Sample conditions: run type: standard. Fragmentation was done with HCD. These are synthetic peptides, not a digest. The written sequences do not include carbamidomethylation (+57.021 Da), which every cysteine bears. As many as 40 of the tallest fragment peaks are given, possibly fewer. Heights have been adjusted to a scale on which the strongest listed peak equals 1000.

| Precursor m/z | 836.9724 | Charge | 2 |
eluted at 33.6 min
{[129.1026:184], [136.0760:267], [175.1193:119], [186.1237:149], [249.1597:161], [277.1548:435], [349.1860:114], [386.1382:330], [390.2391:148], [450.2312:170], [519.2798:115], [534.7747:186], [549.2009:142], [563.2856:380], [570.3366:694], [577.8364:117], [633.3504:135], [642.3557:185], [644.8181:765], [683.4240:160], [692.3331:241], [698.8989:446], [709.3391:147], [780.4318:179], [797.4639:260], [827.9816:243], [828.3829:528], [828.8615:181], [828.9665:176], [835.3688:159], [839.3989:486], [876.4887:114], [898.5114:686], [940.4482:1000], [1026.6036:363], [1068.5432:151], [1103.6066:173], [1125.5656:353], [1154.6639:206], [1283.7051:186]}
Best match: LYIEQKTNLPALNR
Match confidence: 99%
Other contenders: none
Modified residues: none
Molecular formula: C75H125N21O22
Calculated mass: 1671.9308 Da
Error: -0.3 ppm
Intensity explained: 46%
Cleavages seen: 10 of 13
Order not shown by the fragments: P10-N13
Fragment ions:
{[129.1026:184] ?, [136.0760:267] immonium Y, [175.1193:119] y1+, [186.1237:149] ?, [249.1597:161] a2+, [277.1548:435] b2+, [349.1860:114] ?, [386.1382:330] ?, [390.2391:148] b3+, [450.2312:170] ?, [519.2798:115] b4+, [534.7747:186] ?, [549.2009:142] ?, [563.2856:380] ?, [570.3366:694] y5+, [577.8364:117] y10++, [633.3504:135] y11-H2O++, [642.3557:185] y11++, [644.8181:765] ?, [683.4240:160] y6+, [692.3331:241] ?, [698.8989:446] y12++, [709.3391:147] ?, [780.4318:179] y13++, [797.4639:260] y7+, [827.9816:243] ?, [828.3829:528] ?, [828.8615:181] ?, [828.9665:176] ?, [835.3688:159] ?, [839.3989:486] ?, [876.4887:114] b7+, [898.5114:686] y8+, [940.4482:1000] ?, [1026.6036:363] y9+, [1068.5432:151] ?, [1103.6066:173] b9+, [1125.5656:353] ?, [1154.6639:206] y10+, [1283.7051:186] y11+}